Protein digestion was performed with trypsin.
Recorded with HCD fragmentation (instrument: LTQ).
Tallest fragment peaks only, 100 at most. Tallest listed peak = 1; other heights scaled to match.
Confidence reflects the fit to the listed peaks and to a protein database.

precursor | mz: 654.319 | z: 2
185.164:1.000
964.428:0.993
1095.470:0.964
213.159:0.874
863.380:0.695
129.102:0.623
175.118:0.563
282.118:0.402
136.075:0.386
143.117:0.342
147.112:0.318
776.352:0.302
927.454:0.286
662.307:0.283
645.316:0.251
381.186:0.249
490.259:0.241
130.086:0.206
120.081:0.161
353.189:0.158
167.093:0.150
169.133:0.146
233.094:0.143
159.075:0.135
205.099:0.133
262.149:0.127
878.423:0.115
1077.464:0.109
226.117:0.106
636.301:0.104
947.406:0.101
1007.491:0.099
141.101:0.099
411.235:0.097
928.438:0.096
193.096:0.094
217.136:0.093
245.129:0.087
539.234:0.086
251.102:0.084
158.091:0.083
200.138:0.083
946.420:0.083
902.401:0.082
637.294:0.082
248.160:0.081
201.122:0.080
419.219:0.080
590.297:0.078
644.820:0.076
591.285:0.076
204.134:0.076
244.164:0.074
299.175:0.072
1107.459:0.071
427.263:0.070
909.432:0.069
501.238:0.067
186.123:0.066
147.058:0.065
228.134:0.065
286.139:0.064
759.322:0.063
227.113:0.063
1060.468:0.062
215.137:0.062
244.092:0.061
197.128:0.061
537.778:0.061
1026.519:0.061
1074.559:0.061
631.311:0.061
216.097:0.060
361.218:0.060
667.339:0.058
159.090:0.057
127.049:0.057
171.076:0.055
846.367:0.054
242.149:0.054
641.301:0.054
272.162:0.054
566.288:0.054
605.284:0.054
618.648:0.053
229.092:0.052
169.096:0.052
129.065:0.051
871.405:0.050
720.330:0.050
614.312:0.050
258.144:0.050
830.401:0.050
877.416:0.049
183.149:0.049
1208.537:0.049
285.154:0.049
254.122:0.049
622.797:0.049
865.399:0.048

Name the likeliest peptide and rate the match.
VLMTSNGDEVSR - 0.99

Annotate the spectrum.
y1-NH3 at 158.091 | y1 at 175.118 | a2 at 185.164 | int MT-CO at 205.099 | b2 at 213.159 | int LM-CO at 217.136 | int MT at 233.094 | int LM at 245.129 | y2 at 262.149 | y3 at 361.218 | y4 at 490.259 | y10-H2O 2+ at 539.234 | y5 at 605.284 | y6 at 662.307 | y7-NH3 at 759.322 | y7 at 776.352 | y8 at 863.380 | y9-H2O at 946.420 | b9 at 947.406 | y9 at 964.428 | y10-H2O at 1077.464 | y10 at 1095.470

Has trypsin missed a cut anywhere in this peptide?
No missed cleavages.

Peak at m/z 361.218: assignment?
mz=361.218; ion=y3; description=the last 3 residues (VSR), charge 1+

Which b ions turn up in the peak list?
b2 and b9.